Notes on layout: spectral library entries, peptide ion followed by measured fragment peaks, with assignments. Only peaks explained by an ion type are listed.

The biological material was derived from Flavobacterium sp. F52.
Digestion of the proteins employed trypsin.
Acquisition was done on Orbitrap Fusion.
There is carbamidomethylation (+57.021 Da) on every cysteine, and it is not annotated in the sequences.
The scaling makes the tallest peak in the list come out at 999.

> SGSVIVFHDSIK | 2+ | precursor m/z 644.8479
845.448 <999> <y7>
746.379 <796> <y6>
958.535 <486> <y8>
599.311 <369> <y5>
462.253 <158> <y4>
444.244 <135> <b5>
331.160 <134> <b4>
479.769 <132> <y8++>
572.821 <119> <y10++>
313.150 <115> <b4-H2O>
529.307 <103> <y9++>
416.248 <80> <a5>
487.190 <76> <int FHDS>
1057.599 <74> <y9>
453.204 <67> <int HDSI>
232.092 <64> <b3>
426.234 <57> <b5-H2O>
636.338 <49> <precursor-NH3++>
827.437 <49> <b8>
601.327 <48> <y11++>
728.369 <41> <y6-H2O>
340.125 <40> <int HDS>
942.461 <37> <b9>
635.840 <28> <precursor-H2O++>
214.083 <26> <b3-H2O>
515.254 <25> <b10++>
Assignment confidence: 99%

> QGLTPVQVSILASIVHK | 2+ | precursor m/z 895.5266
887.020 <999> <precursor-NH3++>
696.421 <488> <y13++ iso1>
886.520 <407> <precursor-H2O++>
382.208 <314> <b4-H2O>
695.917 <313> <y13++>
400.218 <274> <b4>
746.445 <255> <y14++>
967.595 <210> <y9>
767.475 <167> <y7>
654.387 <149> <y6>
583.352 <143> <y5>
707.367 <118> <b7-NH3>
299.169 <115> <b3>
325.188 <96> <int PVQ>
596.331 <94> <b6>
831.496 <73> <y16++>
724.400 <69> <b7>
1390.839 <66> <y13>
284.171 <61> <y2>
806.436 <57> <b8-NH3>
579.309 <57> <b6-NH3>
624.367 <54> <int PVQVSI>
281.162 <47> <b3-H2O>
686.906 <39> <y13-H2O++>
480.238 <37> <b5-NH3>
1066.661 <36> <y10>
383.187 <36> <b4-NH3>
383.240 <34> <y3>
Assignment confidence: 99%

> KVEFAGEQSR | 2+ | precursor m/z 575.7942
923.418 <999> <y8>
794.374 <637> <y7>
647.308 <621> <y6>
567.282 <561> <precursor-NH3++>
1022.489 <436> <y9>
519.245 <84> <y4>
390.208 <82> <y3>
566.794 <56> <precursor-H2O++>
402.160 <52> <int GEQS>
357.213 <47> <b3>
559.250 <47> <y5-NH3>
340.184 <46> <b3-NH3>
277.116 <45> <int EF>
324.155 <43> <y6++>
397.697 <38> <y7++>
905.410 <37> <y8-H2O>
Assignment confidence: 99%

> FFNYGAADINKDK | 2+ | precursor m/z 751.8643
931.479 <999> <y9>
409.186 <594> <b3>
803.424 <423> <y7>
604.798 <351> <y11++>
267.150 <272> <a2>
1208.588 <233> <y11>
295.143 <223> <b2>
678.329 <219> <y12++>
504.276 <212> <y4>
1094.545 <193> <y10>
743.351 <184> <precursor-NH3++>
732.379 <182> <y6>
874.462 <175> <y8>
669.819 <129> <b12-H2O++>
544.252 <109> <a4>
262.118 <93> <int FN>
390.236 <86> <y3>
617.356 <84> <y5>
547.779 <72> <y10++>
250.119 <66> <int NY-CO>
487.249 <58> <y4-NH3>
278.113 <55> <int NY>
572.254 <55> <b4>
914.449 <51> <y9-NH3>
358.172 <45> <int NKD>
612.250 <43> <b5-NH3>
1076.540 <40> <y10-H2O>
466.239 <37> <y9++>
596.283 <36> <y11-NH3++>
629.273 <35> <b5>
700.312 <32> <b6>
539.257 <29> <y10-NH3++>
600.327 <29> <y5-NH3>
486.264 <28> <y4-H2O>
315.130 <27> <int GAAD>
Assignment confidence: 99%